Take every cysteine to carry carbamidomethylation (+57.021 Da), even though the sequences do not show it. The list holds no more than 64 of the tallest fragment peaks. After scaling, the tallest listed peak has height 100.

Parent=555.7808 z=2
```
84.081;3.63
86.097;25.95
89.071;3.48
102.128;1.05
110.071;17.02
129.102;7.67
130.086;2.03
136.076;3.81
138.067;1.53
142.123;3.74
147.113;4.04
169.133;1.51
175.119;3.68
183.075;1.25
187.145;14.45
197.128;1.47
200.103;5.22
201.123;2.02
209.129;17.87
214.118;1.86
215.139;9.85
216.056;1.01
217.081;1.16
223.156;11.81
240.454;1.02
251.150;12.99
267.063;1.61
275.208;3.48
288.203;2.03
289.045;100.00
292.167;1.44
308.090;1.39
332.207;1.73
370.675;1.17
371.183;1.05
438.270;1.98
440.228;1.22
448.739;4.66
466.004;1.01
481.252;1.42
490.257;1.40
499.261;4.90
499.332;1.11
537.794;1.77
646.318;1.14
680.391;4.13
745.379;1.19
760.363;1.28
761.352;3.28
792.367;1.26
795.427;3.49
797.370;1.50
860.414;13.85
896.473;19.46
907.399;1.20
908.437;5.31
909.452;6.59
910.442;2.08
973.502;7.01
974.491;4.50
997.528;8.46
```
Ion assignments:
175.12 → y1 +R
288.20 → y2 +L
646.32 → y5 +DNE
761.35 → y6 +D
860.41 → y7 +V
973.50 → y8 +L
251.15 → b2 +HL
332.21 → b3-H2O
223.16 → a2
86.10 → immonium L/I
110.07 → immonium H
Call: HLVDDNELR, 99%
Precursor mass error: +0.5 ppm
Matched intensity: 26%
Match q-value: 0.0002

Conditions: Conditions of this sample: organism: Ixodes scapularis; material: saliva. The proteins were cleaved with trypsin. The instrument was Q Exactive.